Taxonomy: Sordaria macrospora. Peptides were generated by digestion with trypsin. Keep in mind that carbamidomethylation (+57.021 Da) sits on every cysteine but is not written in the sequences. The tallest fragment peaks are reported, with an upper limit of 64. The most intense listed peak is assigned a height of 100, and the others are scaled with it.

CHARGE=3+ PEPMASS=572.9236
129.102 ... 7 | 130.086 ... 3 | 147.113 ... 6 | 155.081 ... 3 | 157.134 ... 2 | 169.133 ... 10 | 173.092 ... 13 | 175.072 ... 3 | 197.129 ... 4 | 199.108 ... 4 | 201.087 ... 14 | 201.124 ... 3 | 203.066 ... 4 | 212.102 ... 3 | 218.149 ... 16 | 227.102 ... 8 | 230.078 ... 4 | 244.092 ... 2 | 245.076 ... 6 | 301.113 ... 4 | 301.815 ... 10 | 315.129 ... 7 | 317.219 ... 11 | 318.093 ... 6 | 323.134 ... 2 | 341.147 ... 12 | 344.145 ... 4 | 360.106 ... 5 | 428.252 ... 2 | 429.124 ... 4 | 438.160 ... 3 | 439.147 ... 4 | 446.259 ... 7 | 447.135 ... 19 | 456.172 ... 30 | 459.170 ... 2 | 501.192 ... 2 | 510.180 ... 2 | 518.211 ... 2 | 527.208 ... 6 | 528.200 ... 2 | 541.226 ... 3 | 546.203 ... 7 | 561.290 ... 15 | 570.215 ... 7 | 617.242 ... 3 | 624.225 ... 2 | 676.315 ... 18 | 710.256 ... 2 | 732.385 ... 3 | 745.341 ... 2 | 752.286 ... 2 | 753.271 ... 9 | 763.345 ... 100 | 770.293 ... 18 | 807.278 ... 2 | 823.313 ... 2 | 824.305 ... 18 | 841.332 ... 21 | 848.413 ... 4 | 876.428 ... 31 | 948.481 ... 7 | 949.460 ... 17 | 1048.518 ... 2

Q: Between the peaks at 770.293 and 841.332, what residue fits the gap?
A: Gap: 71.039 | Match: alanine (A) | Residue mass: 71.037

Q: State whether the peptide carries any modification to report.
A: Modifications to report: none.

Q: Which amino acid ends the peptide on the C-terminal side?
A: K, lysine.

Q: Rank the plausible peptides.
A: AENPENDAISDDEVAK (secure)

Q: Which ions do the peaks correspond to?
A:
y(1)-H2O	129.102
y(1)-NH3	130.086
y(1)	147.113
a(2)	173.092
internal SD-CO	175.072
internal PE-CO	199.108
b(2)	201.087
y(2)-NH3	201.124
internal SD	203.066
internal NP	212.102
y(2)	218.149
internal PE	227.102
internal ND	230.078
internal EN	244.092
internal DE	245.076
internal NDA	301.113
b(3)	315.129
y(3)	317.219
internal SDD	318.093
internal ENP-H2O	323.134
internal ENP	341.147
internal DEV	344.145
internal DDE	360.106
y(4)-H2O	428.252
y(4)	446.259
internal SDDE	447.135
internal PEND	456.172
internal DDEV	459.170
internal PENDA	527.208
b(5)	541.226
y(5)	561.290
y(6)	676.315
y(7)-H2O	745.341
b(7)-H2O	752.286
b(7)-NH3	753.271
y(7)	763.345
b(7)	770.293
b(8)-H2O	823.313
b(8)-NH3	824.305
b(8)	841.332
y(8)	876.428

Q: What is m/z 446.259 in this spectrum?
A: m/z 446.259 is y(4): the last 4 residues (EVAK), charge 1+.

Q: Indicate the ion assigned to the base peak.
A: m/z 763.345 is due to y(7), that is, the last 7 residues (SDDEVAK), charge 1+.

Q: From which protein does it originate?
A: Uncharacterized protein (SMACR_01495, A0A8S8ZLF6), residues 49 to 64.

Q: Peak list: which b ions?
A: b2, b3, b5, b7 and b8.